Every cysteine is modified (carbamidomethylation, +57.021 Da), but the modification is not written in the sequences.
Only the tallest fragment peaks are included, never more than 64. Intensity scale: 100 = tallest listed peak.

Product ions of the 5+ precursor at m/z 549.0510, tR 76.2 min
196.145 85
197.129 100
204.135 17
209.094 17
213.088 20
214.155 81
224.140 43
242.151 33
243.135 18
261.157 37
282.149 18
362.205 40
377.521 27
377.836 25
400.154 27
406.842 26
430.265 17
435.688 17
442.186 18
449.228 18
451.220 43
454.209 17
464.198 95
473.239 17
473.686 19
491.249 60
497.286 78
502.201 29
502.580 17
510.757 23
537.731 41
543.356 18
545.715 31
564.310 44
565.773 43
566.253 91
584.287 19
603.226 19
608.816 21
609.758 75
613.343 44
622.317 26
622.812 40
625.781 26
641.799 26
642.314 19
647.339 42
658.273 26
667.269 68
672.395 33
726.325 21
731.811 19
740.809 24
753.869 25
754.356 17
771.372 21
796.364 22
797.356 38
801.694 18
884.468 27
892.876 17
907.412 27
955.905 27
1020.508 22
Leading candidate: no peptide assigned
Precursor neutral mass: 2740.219 Da

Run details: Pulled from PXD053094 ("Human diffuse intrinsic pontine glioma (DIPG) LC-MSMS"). The sample material stems from Homo sapiens. Sample conditions: material: anti-Flag immunoprecipitate from whole-cell lysate; extract: Flag affinity pull-down, SDS-PAGE gel bands. Protein cleavage by trypsin. MS instrument: Q Exactive HF | fragmentation: HCD.